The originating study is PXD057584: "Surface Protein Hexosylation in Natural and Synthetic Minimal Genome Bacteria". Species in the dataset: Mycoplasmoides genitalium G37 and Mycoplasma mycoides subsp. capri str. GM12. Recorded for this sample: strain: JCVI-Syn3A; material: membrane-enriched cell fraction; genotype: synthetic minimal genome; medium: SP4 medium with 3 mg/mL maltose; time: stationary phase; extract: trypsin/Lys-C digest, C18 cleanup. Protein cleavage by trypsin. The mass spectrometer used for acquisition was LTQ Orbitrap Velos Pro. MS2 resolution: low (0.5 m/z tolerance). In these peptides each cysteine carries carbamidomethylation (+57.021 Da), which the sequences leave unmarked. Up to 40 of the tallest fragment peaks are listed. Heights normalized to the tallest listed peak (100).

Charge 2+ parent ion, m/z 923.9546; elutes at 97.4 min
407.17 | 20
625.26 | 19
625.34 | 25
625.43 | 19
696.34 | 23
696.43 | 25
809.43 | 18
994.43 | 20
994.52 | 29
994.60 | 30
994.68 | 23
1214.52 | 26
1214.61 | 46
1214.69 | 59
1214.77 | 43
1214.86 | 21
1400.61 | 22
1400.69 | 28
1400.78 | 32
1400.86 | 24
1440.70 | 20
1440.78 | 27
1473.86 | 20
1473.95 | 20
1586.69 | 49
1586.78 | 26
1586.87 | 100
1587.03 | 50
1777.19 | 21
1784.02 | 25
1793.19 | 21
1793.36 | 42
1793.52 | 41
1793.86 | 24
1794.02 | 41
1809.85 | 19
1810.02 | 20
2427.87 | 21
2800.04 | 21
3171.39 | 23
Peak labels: 407.17 y3, 625.34 y5, 696.43 y6, 809.43 y7, 994.60 y9, 1214.69 y11, 1400.78 y13, 1586.87 y15, 1440.78 b14
Putative peptide: FIGEGEGYNALAAFYPK, 0.99
Modifications: none
Formula: C88H123N19O25
Theoretical neutral mass: 1845.8938 Da
Precursor mass error: +0.5 ppm
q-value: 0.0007
Source protein: Signal recognition particle protein (ffh, A0AAE2JTB3)
Position in protein: 272-288
Precursor neutral mass: 1845.895 Da